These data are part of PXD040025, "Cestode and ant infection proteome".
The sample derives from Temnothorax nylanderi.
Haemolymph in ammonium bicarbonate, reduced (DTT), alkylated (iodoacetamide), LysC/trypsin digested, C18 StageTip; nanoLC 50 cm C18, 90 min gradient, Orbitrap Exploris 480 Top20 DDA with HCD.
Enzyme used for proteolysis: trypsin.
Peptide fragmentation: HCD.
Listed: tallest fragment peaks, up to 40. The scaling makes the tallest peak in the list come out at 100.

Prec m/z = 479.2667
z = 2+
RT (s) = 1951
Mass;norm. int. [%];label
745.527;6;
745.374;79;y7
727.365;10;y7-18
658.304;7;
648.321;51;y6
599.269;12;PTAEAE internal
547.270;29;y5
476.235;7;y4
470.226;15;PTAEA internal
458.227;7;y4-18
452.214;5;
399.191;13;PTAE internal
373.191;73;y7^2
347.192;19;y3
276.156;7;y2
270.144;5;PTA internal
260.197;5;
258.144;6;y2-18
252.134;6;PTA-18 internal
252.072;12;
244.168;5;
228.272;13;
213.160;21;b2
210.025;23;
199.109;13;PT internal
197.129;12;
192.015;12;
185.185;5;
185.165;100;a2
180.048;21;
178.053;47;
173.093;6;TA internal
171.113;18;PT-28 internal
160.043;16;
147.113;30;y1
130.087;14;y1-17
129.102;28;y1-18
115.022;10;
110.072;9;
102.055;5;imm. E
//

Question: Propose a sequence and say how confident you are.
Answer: VLPTAEAEK
Reliability: secure
Close rivals: none

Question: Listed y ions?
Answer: y1, y2, y3, y4, y5, y6 and y7.